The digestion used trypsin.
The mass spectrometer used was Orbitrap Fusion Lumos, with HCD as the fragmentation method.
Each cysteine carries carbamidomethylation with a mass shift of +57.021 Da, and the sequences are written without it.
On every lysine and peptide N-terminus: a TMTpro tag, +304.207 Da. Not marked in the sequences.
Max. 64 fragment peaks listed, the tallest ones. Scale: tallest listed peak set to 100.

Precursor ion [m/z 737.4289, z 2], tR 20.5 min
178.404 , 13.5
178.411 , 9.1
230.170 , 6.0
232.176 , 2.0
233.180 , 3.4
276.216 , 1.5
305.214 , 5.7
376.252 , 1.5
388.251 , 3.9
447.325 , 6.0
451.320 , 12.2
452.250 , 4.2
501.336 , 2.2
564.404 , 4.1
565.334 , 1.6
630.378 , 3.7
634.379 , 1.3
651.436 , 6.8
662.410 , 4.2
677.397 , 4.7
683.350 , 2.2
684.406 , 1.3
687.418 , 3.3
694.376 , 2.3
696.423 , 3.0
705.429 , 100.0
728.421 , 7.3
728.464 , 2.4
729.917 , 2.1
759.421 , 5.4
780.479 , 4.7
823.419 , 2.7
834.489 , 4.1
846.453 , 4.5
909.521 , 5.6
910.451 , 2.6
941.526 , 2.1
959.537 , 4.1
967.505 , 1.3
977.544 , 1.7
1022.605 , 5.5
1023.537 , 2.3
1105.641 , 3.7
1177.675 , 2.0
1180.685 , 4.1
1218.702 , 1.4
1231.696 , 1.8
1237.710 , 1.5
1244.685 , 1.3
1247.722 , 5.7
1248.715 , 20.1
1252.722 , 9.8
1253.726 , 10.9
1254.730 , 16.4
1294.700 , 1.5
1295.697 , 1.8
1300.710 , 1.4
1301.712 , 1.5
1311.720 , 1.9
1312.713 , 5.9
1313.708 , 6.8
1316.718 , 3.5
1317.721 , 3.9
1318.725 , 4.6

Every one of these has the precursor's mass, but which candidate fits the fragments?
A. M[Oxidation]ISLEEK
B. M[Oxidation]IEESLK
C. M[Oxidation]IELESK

It is B, M[Oxidation]IEESLK.

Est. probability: 99%
Peak assignments: 451.320 -> y1 +K; 564.404 -> y2 +L; 651.436 -> y3 +S; 780.479 -> y4 +E; 909.521 -> y5 +E; 1022.605 -> y6 +I; 452.250 -> b1 +M[Oxidation]; 565.334 -> b2 +I; 694.376 -> b3 +E; 823.419 -> b4 +E; 910.451 -> b5 +S; 1023.537 -> b6 +L; 501.336 -> b2-CH4SO; 630.378 -> b3-CH4SO; 759.421 -> b4-CH4SO; 846.453 -> b5-CH4SO; 959.537 -> b6-CH4SO; 705.429 -> prec-CH4SO^2; 728.421 -> prec-H2O^2; 305.214 -> cleaved tag